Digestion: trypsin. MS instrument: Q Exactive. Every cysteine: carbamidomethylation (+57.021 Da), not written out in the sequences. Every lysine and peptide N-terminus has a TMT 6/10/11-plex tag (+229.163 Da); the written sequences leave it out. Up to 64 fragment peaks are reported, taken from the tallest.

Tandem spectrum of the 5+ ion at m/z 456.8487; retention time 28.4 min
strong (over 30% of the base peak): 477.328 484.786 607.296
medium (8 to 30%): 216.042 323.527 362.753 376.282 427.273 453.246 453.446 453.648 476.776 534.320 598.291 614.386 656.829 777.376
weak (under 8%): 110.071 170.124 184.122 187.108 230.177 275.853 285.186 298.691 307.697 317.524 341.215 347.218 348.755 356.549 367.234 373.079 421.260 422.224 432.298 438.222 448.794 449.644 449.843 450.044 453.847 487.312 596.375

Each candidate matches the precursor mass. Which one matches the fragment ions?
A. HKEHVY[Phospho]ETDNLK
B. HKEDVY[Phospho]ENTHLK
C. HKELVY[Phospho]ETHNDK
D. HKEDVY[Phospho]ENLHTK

Selected: D, HKEDVY[Phospho]ENLHTK.

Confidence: very strong, 99%
Ion assignments: H immonium (110.071), b1++ (184.122), Y(ph) immonium (216.042), b3+++ (285.186), y3-H2O++ (298.691), y3++ (307.697), b4+++ (323.527), b5+++ (356.549), b2++ (362.753), b1+ (367.234), y1+ (376.282), y5++ (421.260), b3++ (427.273), y8+++ (438.222), precursor-H2O^5 (453.246), precursor-NH3^5 (453.446), precursor-NH3^5 isotope (453.648), precursor-NH3^5 2nd isotope (453.847), y6-H2O++ (476.776), y2+ (477.328), b4++ (484.786), internal KE (487.312), b5++ (534.320), y3-H2O+ (596.375), y7-H2O++ (598.291), y7++ (607.296), y3+ (614.386), y8++ (656.829), b8++ (777.376)